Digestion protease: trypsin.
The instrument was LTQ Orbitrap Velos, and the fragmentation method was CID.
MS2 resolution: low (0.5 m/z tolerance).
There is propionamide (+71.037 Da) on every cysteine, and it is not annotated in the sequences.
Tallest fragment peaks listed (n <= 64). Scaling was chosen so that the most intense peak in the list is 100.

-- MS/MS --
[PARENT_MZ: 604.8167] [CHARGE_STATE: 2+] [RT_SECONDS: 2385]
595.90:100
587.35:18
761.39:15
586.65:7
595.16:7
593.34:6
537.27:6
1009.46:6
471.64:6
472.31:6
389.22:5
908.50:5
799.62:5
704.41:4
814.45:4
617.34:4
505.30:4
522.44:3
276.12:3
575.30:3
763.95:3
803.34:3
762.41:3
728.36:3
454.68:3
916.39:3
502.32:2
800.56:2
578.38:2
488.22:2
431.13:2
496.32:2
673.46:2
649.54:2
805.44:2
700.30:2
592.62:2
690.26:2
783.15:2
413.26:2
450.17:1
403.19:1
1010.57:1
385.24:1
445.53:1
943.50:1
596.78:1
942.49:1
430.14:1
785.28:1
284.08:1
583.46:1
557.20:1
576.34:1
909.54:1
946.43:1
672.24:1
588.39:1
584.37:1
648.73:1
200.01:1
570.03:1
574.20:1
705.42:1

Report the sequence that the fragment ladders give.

At charge 2+, a precursor m/z of 604.8167 gives a neutral mass of 1207.619 Da.

y ladder (C-terminus first), start = water + proton (19.018):
y2 276.12: +257.10 = tentatively A + W, or E + K/Q, or R + T, order unknown
y3 389.22: +113.10 = L/I
y4 502.32: +113.10 = L/I
y5 617.34: +115.02 = D
y6 704.41: +87.07 = S
y7 761.39: +56.98 = G
y8 908.50: +147.11 = F
y9 1009.46: +100.96 = T
Mass difference, last y ion to MH+: 199.17 = tentatively A + K/Q, order unknown

Putting the steps together: <gap 199.17>TFGSDLL<gap 257.10>. This is not a full sequence. L is written for L/I.

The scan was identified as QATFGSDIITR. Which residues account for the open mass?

QA weighs 199.096, for the gap of 199.17.
TR weighs 257.149, for the gap of 257.10.
The whole peptide comes to 1207.620 Da, against 1207.619 measured.

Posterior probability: 99%
Fragment ions:
595.90,parent-H2O++
761.39,y7
1009.46,y9
389.22,y3
908.50,y8
704.41,y6
617.34,y5
276.12,y2
575.30,b6-NH3
803.34,b8-NH3
762.41,y7 M+1
454.68,y8++
916.39,b9-NH3
502.32,y4
488.22,b5-NH3
431.13,b4-NH3
1010.57,y9 M+1
576.34,b6-NH3 M+1
909.54,y8 M+1
705.42,y6 M+1